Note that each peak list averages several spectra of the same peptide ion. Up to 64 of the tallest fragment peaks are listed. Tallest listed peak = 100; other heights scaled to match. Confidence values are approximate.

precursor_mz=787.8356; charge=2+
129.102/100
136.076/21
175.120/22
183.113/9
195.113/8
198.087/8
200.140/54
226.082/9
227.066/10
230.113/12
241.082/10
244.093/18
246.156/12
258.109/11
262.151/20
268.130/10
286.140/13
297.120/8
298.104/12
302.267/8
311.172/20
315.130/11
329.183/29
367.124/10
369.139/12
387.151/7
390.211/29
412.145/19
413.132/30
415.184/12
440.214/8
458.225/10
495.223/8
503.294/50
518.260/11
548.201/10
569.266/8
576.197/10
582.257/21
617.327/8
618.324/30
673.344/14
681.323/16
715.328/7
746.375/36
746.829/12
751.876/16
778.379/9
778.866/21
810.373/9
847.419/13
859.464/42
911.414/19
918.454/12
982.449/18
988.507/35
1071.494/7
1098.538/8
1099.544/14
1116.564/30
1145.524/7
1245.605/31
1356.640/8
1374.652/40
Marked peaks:
495.223: y4
582.257: y5 +S
681.323: y6 +V
810.373: y7 +E
911.414: y8 +T
982.449: y9 +A
1145.524: y10 +Y
244.093: b2 +QD
315.130: b3 +A
129.102: y1-18
518.260: y5-64
617.327: y6-64
746.375: y7-64
847.419: y8-64
918.454: y9-64
226.082: b2-18
227.066: b2-17
297.120: b3-18
298.104: b3-17
412.145: b4-18
413.132: b4-17
576.197: b5-17
136.076: imm(Y)
Best match: QDADYATEVSNM(ox)SK
How sure: confident, 99%
Other contenders: -
Modifications: oxidation on M12
Elemental formula: C63H99N17O28S
Theoretical neutral mass: 1573.6566 Da
Share of listed intensity explained: 37%
Backbone bonds with an ion: 9 of 13
Taxon: Escherichia coli
Residues whose order the peaks leave open: Q1-D2, N11-K14

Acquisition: Source species: Escherichia coli. Note that fragmentation was by HCD.